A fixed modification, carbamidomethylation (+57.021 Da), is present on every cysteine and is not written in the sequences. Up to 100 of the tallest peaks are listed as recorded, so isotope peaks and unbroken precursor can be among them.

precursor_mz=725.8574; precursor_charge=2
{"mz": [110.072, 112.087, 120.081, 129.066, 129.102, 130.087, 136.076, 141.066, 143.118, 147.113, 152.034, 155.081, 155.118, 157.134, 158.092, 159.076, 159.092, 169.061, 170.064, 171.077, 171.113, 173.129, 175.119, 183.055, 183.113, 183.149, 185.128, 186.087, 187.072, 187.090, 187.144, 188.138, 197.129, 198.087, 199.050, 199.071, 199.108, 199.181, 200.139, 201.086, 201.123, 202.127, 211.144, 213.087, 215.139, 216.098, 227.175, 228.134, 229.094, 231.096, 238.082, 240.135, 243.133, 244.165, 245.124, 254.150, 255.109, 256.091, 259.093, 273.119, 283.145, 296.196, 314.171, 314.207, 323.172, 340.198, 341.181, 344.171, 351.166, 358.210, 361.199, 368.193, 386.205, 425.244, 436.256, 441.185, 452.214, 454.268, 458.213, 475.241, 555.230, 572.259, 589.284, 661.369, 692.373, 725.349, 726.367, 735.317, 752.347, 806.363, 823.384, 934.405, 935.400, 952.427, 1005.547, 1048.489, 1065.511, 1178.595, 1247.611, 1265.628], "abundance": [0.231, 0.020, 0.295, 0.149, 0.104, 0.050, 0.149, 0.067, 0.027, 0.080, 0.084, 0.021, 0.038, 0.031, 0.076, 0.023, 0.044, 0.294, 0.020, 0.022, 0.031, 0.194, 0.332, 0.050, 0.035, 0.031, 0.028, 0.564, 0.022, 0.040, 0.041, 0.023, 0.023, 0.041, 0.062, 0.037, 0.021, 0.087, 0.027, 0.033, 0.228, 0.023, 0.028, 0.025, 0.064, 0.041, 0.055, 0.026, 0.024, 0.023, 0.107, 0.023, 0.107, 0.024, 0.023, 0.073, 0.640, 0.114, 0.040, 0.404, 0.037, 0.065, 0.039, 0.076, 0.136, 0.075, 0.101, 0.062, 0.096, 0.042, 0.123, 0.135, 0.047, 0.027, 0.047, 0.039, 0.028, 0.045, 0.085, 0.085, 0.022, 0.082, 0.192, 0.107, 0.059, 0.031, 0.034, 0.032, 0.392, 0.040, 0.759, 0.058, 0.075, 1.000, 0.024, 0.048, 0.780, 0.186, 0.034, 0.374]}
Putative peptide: GQSLLEAYNNWR
How sure: secure
Chemical formula: C64H95N19O20; Explained intensity: 74%; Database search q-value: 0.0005; Observed mass: 1449.700 Da
Fragment assignments: 952.427 is y7; 1065.511 is y8; 823.384 is y6; 255.109 is b3-H2O; 186.087 is b2; 273.119 is b3; 752.347 is y5; 1265.628 is y10; 175.119 is y1; 169.061 is b2-NH3; 201.123 is int SL; 173.129 is int SL-CO; 589.284 is y4; 1178.595 is y9; 136.076 is immonium Y; 368.193 is b4-H2O; 361.199 is y2; 256.091 is b3-NH3; 243.133 is int LE; 199.181 is int LL-CO; 458.213 is y3-NH3; 475.241 is y3; 572.259 is y4-NH3; 158.092 is a2; 314.207 is int SLL; 935.400 is y7-NH3; 296.196 is int SLL-H2O; 215.139 is int LE-CO; 344.171 is y2-NH3; 227.175 is int LL; 1048.489 is y8-NH3; 386.205 is b4; 159.092 is immonium W; 358.210 is a4; 198.087 is int QS-H2O; 216.098 is int QS; 187.090 is b2 iso1; 806.363 is y6-NH3; 314.171 is int LEA; 183.113 is int SL-H2O; 1247.611 is y10-H2O; 201.086 is int EA; 735.317 is y5-NH3; 229.094 is int NN; 202.127 is int SL iso1; 245.124 is a3; 112.087 is immonium R-NH3; 170.064 is b2-NH3 iso1

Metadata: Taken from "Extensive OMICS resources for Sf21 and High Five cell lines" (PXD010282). Species listed for the study: Spodoptera frugiperda and Trichoplusia ni. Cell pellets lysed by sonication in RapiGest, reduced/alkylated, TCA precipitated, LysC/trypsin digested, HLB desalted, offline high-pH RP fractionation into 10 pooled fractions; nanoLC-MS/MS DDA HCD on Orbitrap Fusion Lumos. Sample conditions: strain: Sf21; material: cells; extract: tryptic peptides, high pH reversed-phase prefractionated; method: MaxQuant Andromeda peak list, HCD FTMS. Digestion protease: trypsin. Processing: isotope clusters collapsed and converted to charge 1; other peaks left as measured.